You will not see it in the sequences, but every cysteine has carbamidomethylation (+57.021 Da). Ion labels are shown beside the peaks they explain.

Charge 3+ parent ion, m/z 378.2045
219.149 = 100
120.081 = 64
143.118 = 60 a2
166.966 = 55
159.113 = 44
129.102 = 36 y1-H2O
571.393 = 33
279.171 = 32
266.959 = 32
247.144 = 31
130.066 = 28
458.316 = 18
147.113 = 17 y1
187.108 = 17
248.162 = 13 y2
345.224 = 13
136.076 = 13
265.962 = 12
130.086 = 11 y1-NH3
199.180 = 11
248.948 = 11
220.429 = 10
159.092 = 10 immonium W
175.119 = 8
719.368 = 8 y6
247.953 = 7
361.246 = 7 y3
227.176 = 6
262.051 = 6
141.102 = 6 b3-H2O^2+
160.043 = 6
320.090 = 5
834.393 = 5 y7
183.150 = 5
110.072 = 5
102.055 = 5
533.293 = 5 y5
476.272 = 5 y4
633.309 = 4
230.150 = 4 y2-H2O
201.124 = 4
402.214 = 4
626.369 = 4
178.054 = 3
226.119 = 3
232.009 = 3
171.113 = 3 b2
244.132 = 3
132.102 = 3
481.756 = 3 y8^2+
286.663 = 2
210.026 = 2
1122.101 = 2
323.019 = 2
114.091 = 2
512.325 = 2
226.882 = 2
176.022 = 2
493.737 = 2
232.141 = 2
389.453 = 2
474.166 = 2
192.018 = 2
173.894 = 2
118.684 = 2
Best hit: GIKDWGDLTK, firm
Mods: none
Chemical formula: C51H81N13O16
Calculated monoisotopic mass: 1131.5924 Da
Backbone bonds with an ion: 8 of 9
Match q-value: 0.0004
Order not shown by the fragments: G1-I2

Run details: The proteins had been digested by trypsin. Instrument used: Orbitrap Fusion. Multiply charged fragments may be listed at their singly charged m/z, since the data were charge-deconvoluted.